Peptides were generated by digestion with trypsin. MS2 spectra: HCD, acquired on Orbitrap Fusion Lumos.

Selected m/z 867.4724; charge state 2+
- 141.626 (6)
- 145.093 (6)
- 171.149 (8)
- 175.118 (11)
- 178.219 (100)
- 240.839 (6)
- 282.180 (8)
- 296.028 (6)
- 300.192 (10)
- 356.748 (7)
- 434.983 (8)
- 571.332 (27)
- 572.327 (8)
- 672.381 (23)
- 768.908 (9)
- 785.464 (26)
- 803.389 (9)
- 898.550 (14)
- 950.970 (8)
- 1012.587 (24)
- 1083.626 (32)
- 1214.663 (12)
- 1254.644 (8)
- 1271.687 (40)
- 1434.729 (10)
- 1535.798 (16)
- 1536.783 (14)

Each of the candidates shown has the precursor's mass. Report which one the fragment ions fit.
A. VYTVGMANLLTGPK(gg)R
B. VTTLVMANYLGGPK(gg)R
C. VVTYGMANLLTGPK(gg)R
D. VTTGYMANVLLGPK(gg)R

C = VVTYGMANLLTGPK(gg)R. Totals of matched b and y ions: 9 for A, 2 for B, 11 for C and 2 for D.

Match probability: 0.99
What each peak is: 1271.687 = y11, 1083.626 = y9, 571.332 = y4, 785.464 = y6, 1012.587 = y8, 672.381 = y5, 1535.798 = y13, 898.550 = y7, 1214.663 = y10, 175.118 = y1, 300.192 = b3, 282.180 = b3-H2O, 171.149 = a2, 1254.644 = y11-NH3